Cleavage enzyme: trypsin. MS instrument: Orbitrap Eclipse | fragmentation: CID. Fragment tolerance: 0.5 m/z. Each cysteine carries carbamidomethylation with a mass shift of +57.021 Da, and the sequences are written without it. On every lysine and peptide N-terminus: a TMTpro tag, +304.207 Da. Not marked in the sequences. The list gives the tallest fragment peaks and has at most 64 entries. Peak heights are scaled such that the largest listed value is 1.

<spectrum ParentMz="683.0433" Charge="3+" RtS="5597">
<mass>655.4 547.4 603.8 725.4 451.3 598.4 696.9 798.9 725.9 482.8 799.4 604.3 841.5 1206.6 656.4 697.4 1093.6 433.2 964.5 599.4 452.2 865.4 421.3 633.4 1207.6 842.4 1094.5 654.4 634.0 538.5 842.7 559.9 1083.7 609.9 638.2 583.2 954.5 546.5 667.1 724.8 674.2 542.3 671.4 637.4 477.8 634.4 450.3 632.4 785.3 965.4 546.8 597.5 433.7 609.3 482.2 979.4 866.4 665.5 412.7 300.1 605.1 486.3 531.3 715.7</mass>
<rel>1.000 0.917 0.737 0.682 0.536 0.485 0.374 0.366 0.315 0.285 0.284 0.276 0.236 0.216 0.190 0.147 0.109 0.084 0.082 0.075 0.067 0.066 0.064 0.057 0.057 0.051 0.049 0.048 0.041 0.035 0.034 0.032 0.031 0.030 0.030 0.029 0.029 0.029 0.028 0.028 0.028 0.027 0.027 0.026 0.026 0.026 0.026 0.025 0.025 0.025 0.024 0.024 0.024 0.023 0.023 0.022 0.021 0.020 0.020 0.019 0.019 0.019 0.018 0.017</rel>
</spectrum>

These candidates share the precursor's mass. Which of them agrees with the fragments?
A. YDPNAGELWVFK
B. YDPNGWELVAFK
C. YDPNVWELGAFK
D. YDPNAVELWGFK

Choose D, YDPNAVELWGFK. b and y ions matched to peaks: 6 for A, 4 for B, 4 for C and 15 for D.

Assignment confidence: confident
Annotated peaks:
421.3,y4^2+
433.2,b5^2+ or y1-H2O
451.3,y1
452.2,y1 isotope
477.8,y5^2+
482.8,b6^2+
542.3,y6^2+
547.4,b7^2+
583.2,b2
598.4,y2
599.4,y2 isotope
603.8,b8^2+
637.4,y3-H2O
655.4,y3
656.4,y3 isotope
696.9,b9^2+
725.4,b10^2+
798.9,b11^2+
841.5,y4
842.4,y4 isotope
865.4,b5
866.4,b5 isotope
954.5,y5
964.5,b6
965.4,b6 isotope
1083.7,y6
1093.6,b7
1094.5,b7 isotope
1206.6,b8
1207.6,b8 isotope